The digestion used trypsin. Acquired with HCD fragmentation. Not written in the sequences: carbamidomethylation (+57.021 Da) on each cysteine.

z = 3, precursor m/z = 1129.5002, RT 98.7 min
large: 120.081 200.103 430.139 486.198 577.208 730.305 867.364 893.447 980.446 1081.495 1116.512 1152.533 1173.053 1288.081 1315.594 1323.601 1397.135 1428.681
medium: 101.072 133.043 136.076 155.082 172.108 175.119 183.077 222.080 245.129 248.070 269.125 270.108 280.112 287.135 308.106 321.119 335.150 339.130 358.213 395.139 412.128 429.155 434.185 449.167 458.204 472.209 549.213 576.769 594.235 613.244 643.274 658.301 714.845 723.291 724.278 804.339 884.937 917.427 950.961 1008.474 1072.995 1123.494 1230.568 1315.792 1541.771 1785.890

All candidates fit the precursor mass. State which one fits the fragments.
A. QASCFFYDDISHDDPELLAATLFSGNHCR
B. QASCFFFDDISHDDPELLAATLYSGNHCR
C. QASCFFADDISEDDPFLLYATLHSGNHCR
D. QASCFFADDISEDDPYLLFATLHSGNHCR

Option: C; peptide: QASCFFADDISEDDPFLLYATLHSGNHCR.

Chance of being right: 99%
Annotation: 101.072 a1; 120.081 imm(F); 133.043 imm(C(cam)); 136.076 imm(Y); 172.108 a2; 175.119 y1; 183.077 b2-NH3; 200.103 b2; 245.129 PF internal; 248.070 SC internal; 269.125 b3-H2O; 270.108 b3-NH3; 280.112 CF-CO internal; 287.135 b3; 308.106 CF internal; 335.150 y2; 358.213 PFL internal; 395.139 SCF internal; 429.155 b4-H2O; 430.139 b4-NH3; 434.185 y7^2; 449.167 FADD internal; 472.209 y3; 576.769 y10^2; 577.208 b5-NH3; 594.235 b5; 643.274 y5; 658.301 y11^2; 714.845 y12^2; 723.291 b6-H2O; 724.278 b6-NH3; 730.305 y6; 867.364 y7; 884.937 y15-NH3^2; 893.447 y15^2; 950.961 y16^2; 980.446 y8; 1008.474 y17^2; 1072.995 y18^2; 1081.495 y9; 1116.512 y19^2; 1123.494 prec-H2O^3; 1152.533 y10; 1173.053 y20^2; 1230.568 y21^2; 1288.081 y22^2; 1315.594 y11; 1323.601 y23^2; 1397.135 y24^2; 1428.681 y12; 1541.771 y13; 1785.890 y15